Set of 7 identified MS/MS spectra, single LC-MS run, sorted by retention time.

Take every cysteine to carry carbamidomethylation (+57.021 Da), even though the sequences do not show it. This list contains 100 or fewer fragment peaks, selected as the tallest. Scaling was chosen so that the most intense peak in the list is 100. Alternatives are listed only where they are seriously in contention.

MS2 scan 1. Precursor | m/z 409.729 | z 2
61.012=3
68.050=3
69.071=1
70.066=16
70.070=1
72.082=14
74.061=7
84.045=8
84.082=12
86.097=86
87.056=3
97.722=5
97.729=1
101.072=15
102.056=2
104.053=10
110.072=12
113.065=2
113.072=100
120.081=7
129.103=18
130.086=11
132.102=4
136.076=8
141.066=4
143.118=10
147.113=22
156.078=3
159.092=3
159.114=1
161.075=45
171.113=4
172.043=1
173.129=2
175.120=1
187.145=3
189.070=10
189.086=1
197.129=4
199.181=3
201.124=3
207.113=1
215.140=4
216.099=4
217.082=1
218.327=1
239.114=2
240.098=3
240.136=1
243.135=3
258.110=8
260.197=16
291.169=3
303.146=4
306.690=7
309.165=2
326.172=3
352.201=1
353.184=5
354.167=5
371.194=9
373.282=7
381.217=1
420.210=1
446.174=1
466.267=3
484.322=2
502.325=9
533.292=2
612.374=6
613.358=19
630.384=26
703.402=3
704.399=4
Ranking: {"GMQEILK": "99%"}
Peak identities: 84.05 (immonium E-H2O), 84.08 (immonium K-NH3), 86.10 (immonium L/I), 101.07 (immonium Q), 102.06 (immonium E), 104.05 (immonium M), 129.10 (y(1)-H2O+), 130.09 (y(1)-NH3+), 147.11 (y(1)+), 161.08 (a(2)+), 189.07 (b(2)+), 215.14 (int. EI-CO), 240.10 (int. QE-H2O), 243.14 (int. EI), 258.11 (int. QE), 260.20 (y(2)+), 306.69 (y(5)-H2O++), 353.18 (int. QEI-H2O), 371.19 (int. QEI), 373.28 (y(3)+), 381.22 (y(6)++), 446.17 (b(4)+), 502.33 (y(4)+), 612.37 (y(5)-H2O+), 613.36 (y(5)-NH3+), 630.38 (y(5)+)

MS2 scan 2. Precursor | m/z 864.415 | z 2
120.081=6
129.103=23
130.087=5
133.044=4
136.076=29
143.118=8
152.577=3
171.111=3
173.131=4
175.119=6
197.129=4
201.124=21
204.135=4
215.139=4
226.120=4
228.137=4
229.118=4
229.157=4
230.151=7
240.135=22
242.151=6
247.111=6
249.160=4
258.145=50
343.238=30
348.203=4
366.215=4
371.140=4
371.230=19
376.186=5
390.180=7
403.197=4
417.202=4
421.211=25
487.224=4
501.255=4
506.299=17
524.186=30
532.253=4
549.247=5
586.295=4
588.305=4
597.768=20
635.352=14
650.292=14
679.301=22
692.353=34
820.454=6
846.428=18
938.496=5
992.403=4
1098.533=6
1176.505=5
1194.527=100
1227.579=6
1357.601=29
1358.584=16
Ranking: {"ISGIYPSCSITCNAGK": "90%"}
Peak identities: 129.10 (y(1)-H2O+), 130.09 (y(1)-NH3+), 133.04 (immonium C(cam)), 136.08 (immonium Y), 173.13 (a(2)+), 197.13 (int. IT-H2O), 201.12 (b(2)+), 204.14 (y(2)+), 215.14 (int. IT), 230.15 (a(3)+), 240.14 (b(3)-H2O+), 258.15 (b(3)+), 343.24 (a(4)+), 371.23 (b(4)+), 421.21 (int. SGIY), 549.25 (y(5)+), 597.77 (y(11)++), 650.29 (y(6)+), 679.30 (y(12)++), 1194.53 (y(11)+), 1357.60 (y(12)+)

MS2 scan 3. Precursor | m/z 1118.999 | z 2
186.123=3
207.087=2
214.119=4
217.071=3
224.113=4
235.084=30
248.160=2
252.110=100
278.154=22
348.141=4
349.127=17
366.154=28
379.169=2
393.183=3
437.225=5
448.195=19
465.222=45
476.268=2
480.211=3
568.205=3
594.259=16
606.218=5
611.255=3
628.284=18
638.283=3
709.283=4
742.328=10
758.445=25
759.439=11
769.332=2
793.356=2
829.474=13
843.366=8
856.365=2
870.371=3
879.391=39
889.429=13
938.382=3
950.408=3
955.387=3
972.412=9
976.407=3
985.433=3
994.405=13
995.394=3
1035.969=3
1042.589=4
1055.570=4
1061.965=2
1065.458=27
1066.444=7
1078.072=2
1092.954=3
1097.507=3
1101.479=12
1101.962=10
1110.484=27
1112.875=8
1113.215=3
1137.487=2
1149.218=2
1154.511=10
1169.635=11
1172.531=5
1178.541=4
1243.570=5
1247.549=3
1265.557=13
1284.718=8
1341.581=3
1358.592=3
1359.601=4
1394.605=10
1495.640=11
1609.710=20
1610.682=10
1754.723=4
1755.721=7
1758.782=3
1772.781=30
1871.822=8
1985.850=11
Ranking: {"NHNVYNTESIADGLDNSDMK": "99%"}
Peak identities: 186.12 (int. NV-CO), 214.12 (int. NV), 224.11 (a(2)+), 235.08 (b(2)-NH3+), 252.11 (b(2)+), 278.15 (y(2)+), 348.14 (b(3)-H2O+), 349.13 (b(3)-NH3+), 366.15 (b(3)+), 393.18 (y(3)+), 437.23 (a(4)+), 448.20 (b(4)-NH3+), 465.22 (b(4)+), 480.21 (y(4)+), 594.26 (y(5)+), 611.26 (b(5)-NH3+), 628.28 (b(5)+), 709.28 (y(6)+), 742.33 (b(6)+), 843.37 (b(7)+), 870.37 (b(16)-H2O++), 879.39 (y(8)+), 955.39 (b(8)-NH3+), 972.41 (b(8)+), 976.41 (y(9)-H2O+), 994.41 (y(9)+), 1061.97 (y(19)++), 1065.46 (y(10)+), 1110.48 (p-NH3++), 1154.51 (b(10)-H2O+), 1172.53 (b(10)+), 1178.54 (y(11)+), 1243.57 (b(11)+), 1247.55 (y(12)-H2O+), 1265.56 (y(12)+), 1341.58 (b(12)-NH3+), 1358.59 (b(12)+), 1359.60 (b(12)+ 13C), 1394.61 (y(13)+), 1495.64 (y(14)+), 1609.71 (y(15)+), 1754.72 (y(16)-H2O+), 1755.72 (y(16)-NH3+), 1772.78 (y(16)+), 1871.82 (y(17)+), 1985.85 (y(18)+)

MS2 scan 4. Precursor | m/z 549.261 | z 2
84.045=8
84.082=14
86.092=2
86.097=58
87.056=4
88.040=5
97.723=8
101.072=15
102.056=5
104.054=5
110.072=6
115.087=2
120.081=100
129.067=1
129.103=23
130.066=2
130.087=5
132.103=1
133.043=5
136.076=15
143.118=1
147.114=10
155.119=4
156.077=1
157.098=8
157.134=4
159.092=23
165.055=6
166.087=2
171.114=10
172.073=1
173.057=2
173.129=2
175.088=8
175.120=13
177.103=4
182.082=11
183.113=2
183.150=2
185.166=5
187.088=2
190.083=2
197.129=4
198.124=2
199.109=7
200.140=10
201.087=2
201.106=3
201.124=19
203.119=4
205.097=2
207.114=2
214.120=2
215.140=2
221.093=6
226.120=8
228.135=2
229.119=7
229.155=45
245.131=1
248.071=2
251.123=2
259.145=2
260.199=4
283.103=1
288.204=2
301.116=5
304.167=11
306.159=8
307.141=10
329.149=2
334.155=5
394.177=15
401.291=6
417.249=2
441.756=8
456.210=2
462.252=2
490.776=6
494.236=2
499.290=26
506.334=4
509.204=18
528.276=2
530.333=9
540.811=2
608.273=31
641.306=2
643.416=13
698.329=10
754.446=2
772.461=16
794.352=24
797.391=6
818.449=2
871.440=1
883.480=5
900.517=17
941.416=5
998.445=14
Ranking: {"VGFWVDSCK": "99%"}
Peak identities: 84.08 (immonium K-NH3), 88.04 (immonium D), 120.08 (immonium F), 129.10 (a(2)+), 130.09 (y(1)-NH3+), 133.04 (immonium C(cam)), 147.11 (y(1)+), 157.10 (b(2)+), 159.09 (immonium W), 304.17 (b(3)+), 307.14 (y(2)+), 394.18 (y(3)+), 509.20 (y(4)+), 608.27 (y(5)+), 794.35 (y(6)+), 941.42 (y(7)+), 998.45 (y(8)+)
Probably mixed in: TPQELELLR, charge 2, m/z 549.82; its peaks: 175.12 (y(1)+), 199.11 (b(2)+), 288.20 (y(2)+), 401.29 (y(3)+), 456.21 (b(4)+), 530.33 (y(4)+), 643.42 (y(5)+), 772.46 (y(6)+), 900.52 (y(7)+)

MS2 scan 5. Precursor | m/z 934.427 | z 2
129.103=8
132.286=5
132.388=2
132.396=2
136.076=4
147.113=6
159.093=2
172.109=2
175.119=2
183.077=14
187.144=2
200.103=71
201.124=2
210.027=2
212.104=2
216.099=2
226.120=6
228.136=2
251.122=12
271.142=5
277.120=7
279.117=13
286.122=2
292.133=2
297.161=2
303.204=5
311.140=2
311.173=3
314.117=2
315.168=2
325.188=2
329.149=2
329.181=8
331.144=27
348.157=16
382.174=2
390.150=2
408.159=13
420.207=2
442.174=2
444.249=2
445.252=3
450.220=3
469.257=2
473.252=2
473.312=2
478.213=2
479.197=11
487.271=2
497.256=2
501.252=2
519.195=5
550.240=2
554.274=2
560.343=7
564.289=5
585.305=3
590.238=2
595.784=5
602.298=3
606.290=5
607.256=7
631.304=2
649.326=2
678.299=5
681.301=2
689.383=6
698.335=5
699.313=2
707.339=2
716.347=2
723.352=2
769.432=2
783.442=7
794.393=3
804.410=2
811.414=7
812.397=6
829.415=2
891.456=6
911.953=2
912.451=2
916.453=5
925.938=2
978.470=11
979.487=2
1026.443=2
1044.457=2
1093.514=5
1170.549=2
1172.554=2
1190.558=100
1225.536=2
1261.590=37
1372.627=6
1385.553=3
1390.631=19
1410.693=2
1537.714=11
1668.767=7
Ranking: {"AQMFEAPDSSDESGLGVK": "99%"}
Peak identities: 129.10 (y(1)-H2O+), 147.11 (y(1)+), 172.11 (a(2)+), 183.08 (b(2)-NH3+), 200.10 (b(2)+), 228.14 (int. GLG), 251.12 (int. MF-CO), 277.12 (int. FE), 279.12 (int. MF), 303.20 (y(3)+), 314.12 (b(3)-NH3+), 315.17 (int. SGLG), 331.14 (b(3)+), 348.16 (int. FEA), 390.15 (int. MFE-H2O), 408.16 (int. MFE), 450.22 (a(4)+), 473.31 (y(5)+), 478.21 (b(4)+), 479.20 (int. MFEA), 560.34 (y(6)+), 590.24 (b(5)-NH3+), 595.78 (y(12)++), 607.26 (b(5)+), 631.30 (y(13)++), 678.30 (b(6)+), 689.38 (y(7)+), 804.41 (y(8)+), 891.46 (y(9)+), 978.47 (y(10)+), 1093.51 (y(11)+), 1172.55 (y(12)-H2O+), 1190.56 (y(12)+), 1261.59 (y(13)+), 1372.63 (y(14)-H2O+), 1390.63 (y(14)+), 1537.71 (y(15)+), 1668.77 (y(16)+)

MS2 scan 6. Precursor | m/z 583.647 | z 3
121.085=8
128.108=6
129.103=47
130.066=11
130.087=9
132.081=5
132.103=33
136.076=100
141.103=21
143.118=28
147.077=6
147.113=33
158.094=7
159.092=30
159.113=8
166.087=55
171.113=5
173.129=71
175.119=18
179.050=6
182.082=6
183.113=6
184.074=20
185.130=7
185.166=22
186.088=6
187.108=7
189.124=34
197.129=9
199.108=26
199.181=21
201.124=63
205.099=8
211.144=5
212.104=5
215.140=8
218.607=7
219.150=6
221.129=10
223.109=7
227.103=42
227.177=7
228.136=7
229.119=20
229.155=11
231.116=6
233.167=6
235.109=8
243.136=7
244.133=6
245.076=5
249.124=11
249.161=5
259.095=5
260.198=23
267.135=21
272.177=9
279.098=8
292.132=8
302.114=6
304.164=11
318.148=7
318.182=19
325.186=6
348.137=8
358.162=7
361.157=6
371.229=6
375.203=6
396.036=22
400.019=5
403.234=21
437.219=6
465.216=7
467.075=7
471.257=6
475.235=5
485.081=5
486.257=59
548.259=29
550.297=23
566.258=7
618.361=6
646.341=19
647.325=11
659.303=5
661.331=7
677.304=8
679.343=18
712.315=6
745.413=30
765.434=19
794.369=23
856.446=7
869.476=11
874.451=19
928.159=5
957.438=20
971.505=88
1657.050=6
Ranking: {"TVFSMVIPEVEEQLK": "99%"}
Peak identities: 129.10 (y(1)-H2O+), 130.09 (y(1)-NH3+), 147.11 (y(1)+), 173.13 (a(2)+), 183.11 (b(2)-H2O+), 201.12 (b(2)+), 260.20 (y(2)+), 318.15 (int. SMV), 358.16 (int. EVE), 371.23 (y(3)-NH3+), 465.22 (int. VFSM), 486.26 (y(8)++), 548.26 (b(5)-H2O+), 566.26 (b(5)+), 646.34 (y(5)+), 647.33 (b(6)-H2O+), 712.32 (int. PEVEEQ), 745.41 (y(6)+), 856.45 (y(7)-H2O+), 874.45 (y(7)+), 971.51 (y(8)+)

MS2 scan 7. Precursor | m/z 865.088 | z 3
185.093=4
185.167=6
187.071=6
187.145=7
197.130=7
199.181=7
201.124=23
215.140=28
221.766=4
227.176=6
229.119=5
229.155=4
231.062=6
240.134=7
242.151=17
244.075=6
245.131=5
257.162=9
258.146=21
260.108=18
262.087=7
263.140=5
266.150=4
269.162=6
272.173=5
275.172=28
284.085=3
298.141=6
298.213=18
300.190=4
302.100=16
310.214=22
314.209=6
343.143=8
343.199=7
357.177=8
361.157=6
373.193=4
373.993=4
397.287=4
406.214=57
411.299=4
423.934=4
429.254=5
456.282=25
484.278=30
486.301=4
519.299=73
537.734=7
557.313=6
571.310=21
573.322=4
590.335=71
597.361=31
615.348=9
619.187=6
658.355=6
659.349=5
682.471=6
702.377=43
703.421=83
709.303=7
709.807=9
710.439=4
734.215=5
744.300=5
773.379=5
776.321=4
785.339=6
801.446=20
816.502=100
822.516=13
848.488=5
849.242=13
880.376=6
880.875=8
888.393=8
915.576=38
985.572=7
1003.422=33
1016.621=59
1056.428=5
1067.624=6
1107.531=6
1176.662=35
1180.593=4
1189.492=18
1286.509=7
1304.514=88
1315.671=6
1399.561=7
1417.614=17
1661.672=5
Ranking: {"ITLQDSDDDADDLCTVIIALMQK": "99%"}
Peak identities: 187.07 (int. DA), 187.15 (a(2)+), 197.13 (b(2)-H2O+), 199.18 (int. II-CO), 201.12 (int. TV), 215.14 (b(2)+), 227.18 (int. II), 229.12 (int. DL), 231.06 (int. DD), 242.15 (int. LQ), 244.08 (int. CT-H2O), 245.13 (int. LM), 257.16 (y(2)-H2O+), 258.15 (y(2)-NH3+), 260.11 (int. MQ), 262.09 (int. CT), 275.17 (y(2)+), 298.21 (int. IIA), 302.10 (int. DDA), 310.21 (b(3)-H2O+), 314.21 (int. TVI), 343.14 (int. CTV-H2O), 343.20 (int. TLQ), 357.18 (int. LQD), 361.16 (int. CTV), 373.19 (int. LMQ), 406.21 (y(3)+), 411.30 (int. IIAL), 429.25 (int. IALM), 456.28 (b(4)+), 519.30 (y(4)+), 571.31 (b(5)+), 590.34 (y(5)+), 703.42 (y(6)+), 773.38 (b(7)+), 816.50 (y(7)+), 888.39 (b(8)+), 915.58 (y(8)+), 1003.42 (b(9)+), 1016.62 (y(9)+), 1176.66 (y(10)+), 1189.49 (b(11)+), 1286.51 (b(12)-H2O+), 1304.51 (b(12)+), 1417.61 (b(13)+), 1661.67 (b(15)-NH3+)

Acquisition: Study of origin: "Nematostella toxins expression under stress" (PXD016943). Source species: Nematostella vectensis. Conditions of this sample: material: whole polyps (3 females pooled); strain: North Carolina population; treatment: control (20 °C, normal conditions). Digestion enzyme: trypsin. Setup: Q Exactive, HCD.